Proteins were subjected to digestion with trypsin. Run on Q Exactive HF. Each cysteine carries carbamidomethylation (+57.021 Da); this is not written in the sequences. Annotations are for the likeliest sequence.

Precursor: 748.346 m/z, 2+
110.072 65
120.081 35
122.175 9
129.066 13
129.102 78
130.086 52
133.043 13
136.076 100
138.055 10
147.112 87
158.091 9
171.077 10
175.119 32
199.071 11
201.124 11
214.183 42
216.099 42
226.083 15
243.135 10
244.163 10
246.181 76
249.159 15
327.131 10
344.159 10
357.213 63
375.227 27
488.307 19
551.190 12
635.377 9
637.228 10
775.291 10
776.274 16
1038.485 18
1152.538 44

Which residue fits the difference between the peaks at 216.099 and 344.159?
The difference is 128.060, which corresponds to glutamine (Q), residue mass 128.059.

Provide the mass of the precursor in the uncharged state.
Subtract 1.00728 from the m/z and multiply the result by 2: 1494.677 Da.

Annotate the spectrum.
- y1, 147.112
- y2, 246.181
- y3, 375.227
- y4, 488.307
- y5, 635.377
- y8, 1038.485
- y9, 1152.538
- b2, 216.099
- b3, 344.159
- y1-H2O, 129.102
- y1-NH3, 130.086
- y3-H2O, 357.213
- b2-NH3, 199.071
- b3-NH3, 327.131
- internal-LE, 243.135
- internal-CENF, 551.190
- imm F, 120.081
- imm C(cam), 133.043

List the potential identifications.
TNQNCENFLEVK - 85%; or TNQNCENFIEVK - 15%
The sequence fits with Ile and with Leu.

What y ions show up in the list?
y1, y2, y3, y4, y5, y8 and y9.

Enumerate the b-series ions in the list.
b2 and b3.

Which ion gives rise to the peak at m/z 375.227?
The peak at m/z 375.227 comes from y3, that is, the last 3 residues (EVK), charge 1+.